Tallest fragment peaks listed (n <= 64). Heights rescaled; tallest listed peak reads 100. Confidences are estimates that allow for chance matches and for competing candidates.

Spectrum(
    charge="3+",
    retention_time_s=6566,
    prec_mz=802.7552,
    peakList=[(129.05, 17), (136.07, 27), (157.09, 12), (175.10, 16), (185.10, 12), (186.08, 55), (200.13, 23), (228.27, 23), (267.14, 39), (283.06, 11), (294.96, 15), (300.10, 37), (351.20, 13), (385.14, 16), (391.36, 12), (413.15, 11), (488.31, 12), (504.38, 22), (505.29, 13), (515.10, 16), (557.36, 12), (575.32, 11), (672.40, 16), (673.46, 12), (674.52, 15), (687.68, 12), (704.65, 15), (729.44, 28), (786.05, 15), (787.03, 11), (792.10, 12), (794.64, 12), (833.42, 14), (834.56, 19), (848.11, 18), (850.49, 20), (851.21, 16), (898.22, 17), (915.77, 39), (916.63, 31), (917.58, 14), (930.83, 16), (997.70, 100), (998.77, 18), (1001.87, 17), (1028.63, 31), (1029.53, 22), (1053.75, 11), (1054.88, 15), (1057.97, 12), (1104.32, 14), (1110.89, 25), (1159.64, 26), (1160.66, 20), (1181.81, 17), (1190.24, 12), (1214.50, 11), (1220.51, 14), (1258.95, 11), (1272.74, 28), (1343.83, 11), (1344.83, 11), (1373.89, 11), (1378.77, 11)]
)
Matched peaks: 175.10 y1 +R; 674.52 y5; 1028.63 y8 +LQL; 1159.64 y9 +M; 1272.74 y10 +L; 1343.83 y11 +A; 672.40 y11 2+; 729.44 y12 2+ +N; 786.05 y13 2+ +L; 850.49 y14 2+ +E; 997.70 y16 2+ +YM; 186.08 b2 +AN; 300.10 b3 +N; 413.15 b4 +L; 1378.77 b12; 157.09 y1-H2O; 283.06 b3-NH3; 915.77 y15 2+ or y7; 136.07 imm Y; 1029.53 y8 iso1; 1160.66 y9 iso1; 1344.83 y11 iso1
Peptide matches:
1) ANNLYMELNALMLQLELKER (confidence 99%)
Modifications: none | Calculated monoisotopic mass: 2405.2447 Da | Precursor mass error: -0.4 ppm | Share of listed intensity explained: 46% | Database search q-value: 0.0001 | Protein match: Mitogen-activated protein kinase kinase kinase 12 (Map3k12, Q60700) | Location: 469-488 | Organism: Mus musculus | Observed mass: 2405.244 Da

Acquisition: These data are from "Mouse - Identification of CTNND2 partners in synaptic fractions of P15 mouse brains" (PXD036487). Species: Mus musculus. Conditions of this sample: strain: Swiss; material: brain synaptic membrane fraction; time: postnatal day 15. Protease for the digest: trypsin. For these measurements the instrument was Orbitrap Fusion and fragmentation was done by HCD. The fragment scans are low resolution (about ±0.5 m/z).